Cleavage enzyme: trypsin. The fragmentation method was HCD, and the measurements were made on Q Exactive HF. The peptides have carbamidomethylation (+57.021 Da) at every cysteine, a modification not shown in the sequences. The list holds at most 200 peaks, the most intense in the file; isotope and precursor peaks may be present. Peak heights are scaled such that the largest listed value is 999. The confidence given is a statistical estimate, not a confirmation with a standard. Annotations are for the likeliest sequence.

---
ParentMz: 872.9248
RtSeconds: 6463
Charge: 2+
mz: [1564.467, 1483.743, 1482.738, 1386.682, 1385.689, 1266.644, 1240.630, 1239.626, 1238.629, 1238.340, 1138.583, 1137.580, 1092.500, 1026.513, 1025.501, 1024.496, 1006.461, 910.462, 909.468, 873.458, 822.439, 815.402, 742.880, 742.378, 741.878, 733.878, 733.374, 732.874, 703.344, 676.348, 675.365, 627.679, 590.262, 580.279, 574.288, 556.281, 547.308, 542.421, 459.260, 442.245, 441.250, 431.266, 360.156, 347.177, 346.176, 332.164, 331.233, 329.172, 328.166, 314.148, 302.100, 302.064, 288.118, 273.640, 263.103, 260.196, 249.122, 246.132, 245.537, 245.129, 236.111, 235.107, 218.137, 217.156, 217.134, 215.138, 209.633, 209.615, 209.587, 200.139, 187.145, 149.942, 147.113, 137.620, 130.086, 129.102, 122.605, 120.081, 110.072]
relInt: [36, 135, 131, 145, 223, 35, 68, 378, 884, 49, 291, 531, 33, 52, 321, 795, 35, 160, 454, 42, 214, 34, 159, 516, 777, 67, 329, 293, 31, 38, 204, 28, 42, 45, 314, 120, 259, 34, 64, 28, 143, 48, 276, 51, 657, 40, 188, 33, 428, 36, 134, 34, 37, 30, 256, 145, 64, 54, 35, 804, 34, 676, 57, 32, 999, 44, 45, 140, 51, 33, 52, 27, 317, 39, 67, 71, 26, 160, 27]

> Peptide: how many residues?
Number of residues: 15.

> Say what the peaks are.
y1	147.113
y2	260.196
y3	331.233
y5	547.308
y6	675.365
y7	822.439
y8	909.468
y9	1024.496
y10	1137.580
y11	1238.629
y12	1385.689
y13	1482.738
y13++	741.878
y14++	815.402
b2	263.103
b3	360.156
y1-H2O	129.102
y1-NH3	130.086
y13-H2O++	732.874
y13-NH3++	733.374
b5-H2O	590.262
b6-H2O	703.344
a2	235.107
a3	332.164
int. TL-CO	187.145
int. TL	215.138
int. FP-CO	217.134
int. FP	245.129
int. FT	249.122
int. SEA	288.118
int. PFT-H2O	328.166
int. PFT	346.176
int. PFTL	459.260
int. PFTLD	574.288
immonium F	120.081
int. FP-CO M+1	218.137
a2 M+1	236.111
int. FP M+1	246.132
int. PFT-H2O M+1	329.172
int. PFT M+1	347.177
y13-NH3++ M+1	733.878
y13++ M+1	742.378
y13++ M+2	742.880
y9 M+1	1025.501
y9 M+2	1026.513
y10 M+1	1138.583
y11 M+1	1239.626
y11 M+2	1240.630
y12 M+1	1386.682
y13 M+1	1483.743

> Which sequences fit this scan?
DFPFTLDSFQSEAIK
Estimated confidence: 0.99

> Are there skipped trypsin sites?
Zero.

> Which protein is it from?
DExH-box ATP-dependent RNA helicase DExH9 (MTR4, Q9XIF2), residues 63 to 77 (not unique: other genes encoding it, 2).